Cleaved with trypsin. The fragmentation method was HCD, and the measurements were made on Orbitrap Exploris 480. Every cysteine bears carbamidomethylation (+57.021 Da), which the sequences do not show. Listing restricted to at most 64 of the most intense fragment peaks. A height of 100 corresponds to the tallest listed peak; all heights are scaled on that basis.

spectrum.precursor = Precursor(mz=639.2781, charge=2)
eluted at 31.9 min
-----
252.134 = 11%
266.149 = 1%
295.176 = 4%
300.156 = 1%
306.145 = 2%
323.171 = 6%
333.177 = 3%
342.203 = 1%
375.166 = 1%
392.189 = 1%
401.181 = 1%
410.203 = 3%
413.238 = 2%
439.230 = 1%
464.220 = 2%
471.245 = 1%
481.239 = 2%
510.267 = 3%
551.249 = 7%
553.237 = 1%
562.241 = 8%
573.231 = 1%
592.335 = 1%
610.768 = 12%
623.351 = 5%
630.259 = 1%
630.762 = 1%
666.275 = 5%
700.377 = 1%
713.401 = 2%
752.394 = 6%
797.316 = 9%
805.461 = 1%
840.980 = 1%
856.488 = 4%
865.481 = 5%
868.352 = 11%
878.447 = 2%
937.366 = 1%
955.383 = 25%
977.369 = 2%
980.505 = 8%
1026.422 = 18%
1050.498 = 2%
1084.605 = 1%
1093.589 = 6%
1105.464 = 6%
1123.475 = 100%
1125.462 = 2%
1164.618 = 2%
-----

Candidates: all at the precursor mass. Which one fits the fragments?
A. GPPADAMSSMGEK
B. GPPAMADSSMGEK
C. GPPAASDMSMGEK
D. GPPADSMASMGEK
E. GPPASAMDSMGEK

Pick E, GPPASAMDSMGEK. Matched b and y ions by option: 10 for A, 10 for B, 12 for C, 10 for D and 15 for E.

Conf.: 0.99
Peak labels:
ion	m/z
b3	252.134
int PPA	266.149
a4	295.176
b4	323.171
y3	333.177
b5-H2O	392.189
b5	410.203
y4	464.220
b6	481.239
y5	551.249
y11-H2O++	553.237
y11++	562.241
int PASAMD	573.231
y12++	610.768
precursor-NH3++	630.762
y6	666.275
y7	797.316
y8	868.352
y9-H2O	937.366
y9	955.383
y10	1026.422
y11-H2O	1105.464
y11	1123.475